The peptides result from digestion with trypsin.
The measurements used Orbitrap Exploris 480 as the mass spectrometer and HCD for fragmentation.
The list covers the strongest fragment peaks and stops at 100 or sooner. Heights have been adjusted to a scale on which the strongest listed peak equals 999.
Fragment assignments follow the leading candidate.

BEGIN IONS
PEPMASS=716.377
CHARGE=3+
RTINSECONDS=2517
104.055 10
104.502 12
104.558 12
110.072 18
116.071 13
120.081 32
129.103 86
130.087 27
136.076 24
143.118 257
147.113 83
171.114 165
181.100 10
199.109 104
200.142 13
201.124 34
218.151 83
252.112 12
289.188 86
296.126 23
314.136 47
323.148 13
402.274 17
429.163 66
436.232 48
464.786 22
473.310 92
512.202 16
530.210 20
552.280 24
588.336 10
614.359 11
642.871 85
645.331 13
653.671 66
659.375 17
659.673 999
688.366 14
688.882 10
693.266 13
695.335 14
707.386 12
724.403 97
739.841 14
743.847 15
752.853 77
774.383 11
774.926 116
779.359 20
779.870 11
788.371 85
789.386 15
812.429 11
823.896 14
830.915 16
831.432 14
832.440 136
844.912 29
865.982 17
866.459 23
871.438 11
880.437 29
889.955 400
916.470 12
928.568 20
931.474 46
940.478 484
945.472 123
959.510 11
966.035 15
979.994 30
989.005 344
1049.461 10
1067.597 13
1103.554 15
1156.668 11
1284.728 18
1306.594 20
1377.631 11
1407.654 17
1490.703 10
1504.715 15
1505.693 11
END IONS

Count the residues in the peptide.
The peptide has 21 residues.

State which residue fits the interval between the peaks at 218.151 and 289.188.
Subtraction gives 71.037, which matches the residue mass of alanine (A) (71.037).

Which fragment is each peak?
y1 +K 147.11; y2 +A 218.15; y3 +A 289.19; y4 +I 402.27; y5 +A 473.31; y6 +D 588.34; y7 +A 659.38; y9 +RL 928.57; y9++ 464.79; y11 +LD 1156.67; y12++ +A 614.36; y13 +G 1284.73; y13++ 642.87; y14++ +Y 724.40; y15++ +T 774.93; y16++ +D 832.44; y17++ +D 889.96; y18++ +T 940.48; y19++ +P 989.01; y19+++ 659.67; b2 +GL 171.11; y1-H2O 129.10; y1-NH3 130.09; y2-H2O 200.14; y2-NH3 201.12; y18-H2O++ 931.47; y19-H2O++ 979.99; a2 143.12; internal PT-H2O 181.10; internal PT 199.11; internal PTD-H2O 296.13; internal PTD 314.14; internal PTDD 429.16; internal PTDDT 530.21; immonium Y 136.08

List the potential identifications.
GLPTDDTYGALDRLADAIAAK
Probability correct: 99%